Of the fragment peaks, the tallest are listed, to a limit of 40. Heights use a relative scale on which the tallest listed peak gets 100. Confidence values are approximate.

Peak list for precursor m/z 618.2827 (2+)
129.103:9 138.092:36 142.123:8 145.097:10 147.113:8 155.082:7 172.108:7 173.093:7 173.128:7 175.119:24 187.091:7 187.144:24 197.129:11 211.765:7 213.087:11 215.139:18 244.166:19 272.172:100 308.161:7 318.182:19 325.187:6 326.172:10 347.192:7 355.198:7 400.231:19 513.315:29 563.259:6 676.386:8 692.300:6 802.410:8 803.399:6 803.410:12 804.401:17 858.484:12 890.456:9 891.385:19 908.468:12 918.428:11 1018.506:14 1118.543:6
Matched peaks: 175.119 [y1] | 563.259 [y5] | 692.300 [y6] | 173.093 [b2] | 155.082 [b2-H2O] | 145.097 [a2]
Peptide: TAEELEAAMDR
Probability: 90%
Modified residues: none
Chemical formula: C49H82N14O21S
Monoisotopic mass: 1234.5500 Da
Precursor mass error: +0.7 ppm
Explained intensity: 11%
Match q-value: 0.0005
Source protein: Uncharacterized ABC transporter ATP-binding protein YfmR (yfmR, O06476)
Neutral mass: 1234.551 Da
Stretches of unproven order: T1-A2, E3-L5, A7-D10

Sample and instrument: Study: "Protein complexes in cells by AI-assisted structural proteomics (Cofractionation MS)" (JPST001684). The material is from Bacillus subtilis subsp. subtilis str. 168. Sample conditions: strain: 168. The proteins had been digested by trypsin. MS used: Q Exactive.